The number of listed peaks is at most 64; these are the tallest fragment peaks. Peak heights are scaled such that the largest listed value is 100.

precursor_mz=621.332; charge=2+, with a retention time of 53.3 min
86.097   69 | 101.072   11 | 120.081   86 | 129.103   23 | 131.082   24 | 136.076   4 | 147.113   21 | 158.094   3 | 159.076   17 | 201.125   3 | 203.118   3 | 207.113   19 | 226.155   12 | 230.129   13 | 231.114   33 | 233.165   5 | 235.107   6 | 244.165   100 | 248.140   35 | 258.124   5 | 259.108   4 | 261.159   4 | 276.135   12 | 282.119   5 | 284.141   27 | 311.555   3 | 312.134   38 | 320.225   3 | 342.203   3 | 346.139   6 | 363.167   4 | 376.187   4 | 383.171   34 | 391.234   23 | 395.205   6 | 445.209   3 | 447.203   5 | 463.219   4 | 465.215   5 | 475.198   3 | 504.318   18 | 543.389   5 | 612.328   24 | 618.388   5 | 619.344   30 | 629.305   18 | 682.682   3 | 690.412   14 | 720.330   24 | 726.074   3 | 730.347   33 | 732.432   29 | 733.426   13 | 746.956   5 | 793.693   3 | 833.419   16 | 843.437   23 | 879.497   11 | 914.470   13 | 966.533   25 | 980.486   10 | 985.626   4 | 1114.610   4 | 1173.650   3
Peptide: QFSFLDIFPK [near certain, 99%]
From protein: E3 ubiquitin-protein ligase RNF213 (RNF213, Q63HN8)
Location: 2120-2129
Measured neutral mass: 1240.649 Da
Assignments: L/I immonium at 86.097; a1 at 101.072; F immonium at 120.081; y1-H2O at 129.103; y1 at 147.113; int(FS-CO) at 207.113; y2-H2O at 226.155; int(FL-CO) at 233.165; int(FS) at 235.107; y2 at 244.165; a2 at 248.140; b2-H2O at 258.124; b2-NH3 at 259.108; int(FL) at 261.159; b2 at 276.135; int(LDI) at 342.203; b3-NH3 at 346.139; b3 at 363.167; int(FLD) at 376.187; y3 at 391.234; int(SFLD) at 463.219; y4 at 504.318; precursor-H2O(2+) at 612.328; y5 at 619.344; b6-H2O at 720.330; y6 at 732.432; b7-H2O at 833.419; y7 at 879.497; y8 at 966.533; b8-H2O at 980.486

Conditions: Material from Homo sapiens was analysed. Experimental condition: run type: fraction series; strain: MHCC97H; material: cells; health: hepatocellular carcinoma; method: Q Exactive, data-dependent LC-MS/MS; fraction: fraction 20. The technique used to fragment the peptides was HCD.